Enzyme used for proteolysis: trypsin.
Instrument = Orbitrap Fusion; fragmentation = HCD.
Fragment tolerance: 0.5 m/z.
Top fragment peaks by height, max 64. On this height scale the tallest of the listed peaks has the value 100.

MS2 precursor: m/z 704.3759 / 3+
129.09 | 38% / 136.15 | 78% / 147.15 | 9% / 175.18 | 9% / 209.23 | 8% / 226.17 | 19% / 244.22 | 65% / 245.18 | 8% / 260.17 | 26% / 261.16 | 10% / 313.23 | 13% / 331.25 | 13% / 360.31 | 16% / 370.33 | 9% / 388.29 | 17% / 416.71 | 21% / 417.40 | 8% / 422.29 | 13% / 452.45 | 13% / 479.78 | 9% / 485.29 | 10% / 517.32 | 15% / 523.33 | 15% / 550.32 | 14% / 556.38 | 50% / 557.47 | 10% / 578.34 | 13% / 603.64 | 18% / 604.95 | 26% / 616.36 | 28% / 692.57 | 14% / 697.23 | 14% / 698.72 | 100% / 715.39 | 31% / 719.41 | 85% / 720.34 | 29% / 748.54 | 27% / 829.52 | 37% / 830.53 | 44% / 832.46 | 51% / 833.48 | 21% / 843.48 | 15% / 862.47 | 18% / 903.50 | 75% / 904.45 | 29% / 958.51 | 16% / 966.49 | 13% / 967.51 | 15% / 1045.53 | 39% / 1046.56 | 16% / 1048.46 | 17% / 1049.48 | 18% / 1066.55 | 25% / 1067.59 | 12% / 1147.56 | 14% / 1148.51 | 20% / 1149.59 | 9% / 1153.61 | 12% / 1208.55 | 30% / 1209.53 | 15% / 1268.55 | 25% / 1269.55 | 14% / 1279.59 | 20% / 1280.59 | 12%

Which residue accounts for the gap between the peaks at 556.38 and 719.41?
Gap 163.03: tyrosine (Y), residue mass 163.06.

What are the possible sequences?
RNTLAYLAYSDKVVEGSPK
Estimated confidence: 99%
Close rivals: none found

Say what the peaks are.
719.41 b6
136.15 imm. Y
903.50 b8
244.22 y2
832.46 b7
556.38 b5
1045.53 y10
129.09 a1 or y1-H2O
715.39 y7
1208.55 y11
720.34 b6+i
904.45 b8+i
616.36 y6
748.54 b13^2
604.95 y11^2
1066.55 b9
1268.55 b11
416.71 b7^2
833.48 b7+i
1279.59 y12
226.17 y2-H2O
862.47 b15^2
388.29 y4
1046.56 y10+i
958.51 y9
360.31 b6^2
517.32 y5
1209.53 y11+i
843.48 y8
523.33 y10^2
1269.55 b11+i
422.29 y8^2
331.25 y3
452.45 b8^2
1153.61 b10
1067.59 b9+i
1280.59 y12+i
485.29 b4
557.47 b5+i
147.15 y1
479.78 y9^2

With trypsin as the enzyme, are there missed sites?
2 skipped, after R1 and K12.

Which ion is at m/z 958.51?
It is y9 at m/z 958.51: the last 9 residues (DKVVEGSPK), charge 1+.

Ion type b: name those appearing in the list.
b4, b5, b6, b7, b8, b9, b10, b11, b13 and b15.

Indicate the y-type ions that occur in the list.
y1, y2, y3, y4, y5, y6, y7, y8, y9, y10, y11 and y12.